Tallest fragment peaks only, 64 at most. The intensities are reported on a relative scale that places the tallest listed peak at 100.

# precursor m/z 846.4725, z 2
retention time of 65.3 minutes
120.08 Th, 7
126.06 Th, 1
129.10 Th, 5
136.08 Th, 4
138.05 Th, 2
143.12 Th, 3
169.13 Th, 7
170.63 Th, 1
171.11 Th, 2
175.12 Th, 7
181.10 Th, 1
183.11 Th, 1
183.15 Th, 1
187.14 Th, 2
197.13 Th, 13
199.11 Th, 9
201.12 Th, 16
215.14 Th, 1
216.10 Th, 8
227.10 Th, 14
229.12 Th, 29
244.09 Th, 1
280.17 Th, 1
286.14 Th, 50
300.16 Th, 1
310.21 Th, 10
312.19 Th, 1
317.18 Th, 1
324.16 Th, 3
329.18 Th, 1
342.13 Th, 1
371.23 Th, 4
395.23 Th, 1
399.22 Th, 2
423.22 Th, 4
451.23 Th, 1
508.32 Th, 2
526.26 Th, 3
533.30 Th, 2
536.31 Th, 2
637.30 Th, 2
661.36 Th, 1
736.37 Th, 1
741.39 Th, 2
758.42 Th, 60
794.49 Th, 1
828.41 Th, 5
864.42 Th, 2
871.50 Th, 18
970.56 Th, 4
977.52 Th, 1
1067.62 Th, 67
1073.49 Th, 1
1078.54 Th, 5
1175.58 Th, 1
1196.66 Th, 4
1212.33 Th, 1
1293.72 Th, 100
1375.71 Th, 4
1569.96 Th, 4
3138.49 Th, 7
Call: DLGLPEPVLPQASSIR - very strong
Modified residues: none; Chemical formula: C75H126N20O24; Theoretical neutral mass: 1690.9254 Da; Matched intensity: 83%; Bond coverage: 11 of 15; Measured neutral mass: 1690.930 Da; Residues whose order the peaks leave open: D1-L2, A12-I15
Fragment matches: 175.12 -> y1 | 533.30 -> y5 | 661.36 -> y6 | 758.42 -> y7 | 871.50 -> y8 | 970.56 -> y9 | 1067.62 -> y10 | 1196.66 -> y11 | 1293.72 -> y12 | 229.12 -> b2 | 286.14 -> b3 | 399.22 -> b4 | 741.39 -> y7-NH3 | 201.12 -> a2 | 371.23 -> a4 | 143.12 -> internal LG-CO | 169.13 -> internal PV-CO | 171.11 -> internal LG | 197.13 -> internal PV | 199.11 -> internal PE-CO | 227.10 -> internal PE | 310.21 -> internal PVL | 324.16 -> internal PEP | 423.22 -> internal PEPV | 536.31 -> internal PEPVL
Looks chimeric with: SQIFSTAADNQPTVTIQVFEGER, charge 3, m/z 846.75; its peaks: 216.10 -> b2 | 329.18 -> b3 | 637.30 -> y5 | 736.37 -> y6 | 864.42 -> y7 | 1375.71 -> y12

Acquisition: This sample is of Schistosoma mansoni origin. Conditions of this sample: material: esophageal fragment; time: adult, 45 days after mouse infection. Digestion enzyme: trypsin.